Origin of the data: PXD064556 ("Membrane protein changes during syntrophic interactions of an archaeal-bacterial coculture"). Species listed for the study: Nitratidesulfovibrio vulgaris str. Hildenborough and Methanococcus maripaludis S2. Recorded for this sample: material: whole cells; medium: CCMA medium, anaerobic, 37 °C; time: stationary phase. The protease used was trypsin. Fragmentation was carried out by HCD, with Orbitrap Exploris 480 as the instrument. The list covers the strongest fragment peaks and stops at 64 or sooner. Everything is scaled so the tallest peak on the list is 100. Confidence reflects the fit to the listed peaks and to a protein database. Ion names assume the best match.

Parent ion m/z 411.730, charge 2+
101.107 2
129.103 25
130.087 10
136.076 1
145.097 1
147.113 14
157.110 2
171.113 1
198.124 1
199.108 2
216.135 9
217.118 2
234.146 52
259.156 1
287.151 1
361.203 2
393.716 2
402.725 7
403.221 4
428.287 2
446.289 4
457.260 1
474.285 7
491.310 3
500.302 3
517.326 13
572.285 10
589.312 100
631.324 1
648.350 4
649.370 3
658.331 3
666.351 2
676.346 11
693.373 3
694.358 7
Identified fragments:
imm K	101.107
y1-H2O	129.103
y1-NH3	130.087
y1	147.113
int. GL	171.113
y2-H2O	216.135
y2-NH3	217.118
y2	234.146
b2-NH3	287.151
b3	361.203
precursor-H2O++	402.725
precursor-NH3++	403.221
a4	446.289
b4-NH3	457.260
b4	474.285
b5-NH3	572.285
b5	589.312
a6	648.350
b6-H2O	658.331
y6	666.351
b6	676.346
Assignment: RFGLDSK - 99%
Calculated monoisotopic mass: 821.4396 Da
Explained intensity: 86%
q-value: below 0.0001
Protein: Chemotaxis protein CheW (cheW-2, Q72AT6)
Location: 70-76
Species: Nitratidesulfovibrio vulgaris
Residues the ladder does not order: F2-G3